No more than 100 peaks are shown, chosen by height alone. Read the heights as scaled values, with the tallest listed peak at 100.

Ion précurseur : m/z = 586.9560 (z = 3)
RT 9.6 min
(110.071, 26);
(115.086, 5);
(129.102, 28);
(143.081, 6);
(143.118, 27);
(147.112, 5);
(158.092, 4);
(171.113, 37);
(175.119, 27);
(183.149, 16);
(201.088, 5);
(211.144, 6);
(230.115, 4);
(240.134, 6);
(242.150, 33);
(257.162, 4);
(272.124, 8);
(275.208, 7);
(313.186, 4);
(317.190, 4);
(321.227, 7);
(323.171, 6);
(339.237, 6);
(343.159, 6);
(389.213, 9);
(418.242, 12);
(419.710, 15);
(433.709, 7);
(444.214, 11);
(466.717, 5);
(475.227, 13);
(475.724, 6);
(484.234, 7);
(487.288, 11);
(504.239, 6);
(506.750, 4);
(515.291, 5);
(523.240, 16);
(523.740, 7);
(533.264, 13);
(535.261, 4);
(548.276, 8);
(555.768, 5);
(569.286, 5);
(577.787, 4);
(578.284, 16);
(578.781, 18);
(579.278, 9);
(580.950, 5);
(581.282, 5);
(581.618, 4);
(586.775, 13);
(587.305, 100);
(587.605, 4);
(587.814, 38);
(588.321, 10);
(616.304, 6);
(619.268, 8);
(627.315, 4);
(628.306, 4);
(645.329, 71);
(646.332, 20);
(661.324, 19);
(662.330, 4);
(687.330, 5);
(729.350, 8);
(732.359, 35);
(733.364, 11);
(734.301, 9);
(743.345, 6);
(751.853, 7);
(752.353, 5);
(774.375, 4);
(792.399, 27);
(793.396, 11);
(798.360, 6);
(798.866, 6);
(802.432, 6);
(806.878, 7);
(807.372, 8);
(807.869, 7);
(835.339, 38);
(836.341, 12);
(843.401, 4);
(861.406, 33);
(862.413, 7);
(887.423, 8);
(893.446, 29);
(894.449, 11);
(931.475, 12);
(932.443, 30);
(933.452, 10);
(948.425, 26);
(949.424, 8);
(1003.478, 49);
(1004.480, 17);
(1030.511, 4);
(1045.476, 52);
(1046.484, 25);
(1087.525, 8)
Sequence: KQEGTQGHTFPTNTGR (almost certain)
PTMs: none | Calculated mass: 1757.8445 Da | Matched intensity: 28% | Bonds covered: 9 of 15 | Observed mass: 1757.846 Da | Order not shown by the fragments: K1-Q2, G4-Q6, T12-G15
Interpreted peaks: immonium H at 110.071; y1-NH3 at 158.092; y1 at 175.119; b2-NH3 at 240.134; b2 at 257.162; y6 2+ at 323.171; b8 2+ at 433.709; b9-H2O 2+ at 475.227; b9-H2O 2+ isotope at 475.724; b9 2+ at 484.234; y9-H2O 2+ at 506.750; y10-H2O 2+ at 535.261; y5 at 548.276; precursor-H2O 3+ at 580.950; precursor-H2O 3+ isotope at 581.282; precursor-H2O 3+ 2nd isotope at 581.618; y6-H2O at 627.315; y6-NH3 at 628.306; y6 at 645.329; y6 isotope at 646.332; y13 2+ at 687.330; b7 at 729.350; y14-NH3 2+ at 743.345; y14 2+ at 751.853; y14 2+ isotope at 752.353; y7 at 792.399; y7 isotope at 793.396; y15-H2O 2+ at 806.878; y15-NH3 2+ at 807.372; y15-NH3 2+ isotope at 807.869; y8 at 893.446; y8 isotope at 894.449; y9 at 1030.511; y10 at 1087.525

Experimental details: The biological source of the sample is Bos taurus. Sample details: strain: Holstein; material: rumen epithelium. Protein digestion was performed with trypsin. Tandem mass spectra were obtained on Q Exactive HF by means of HCD fragmentation.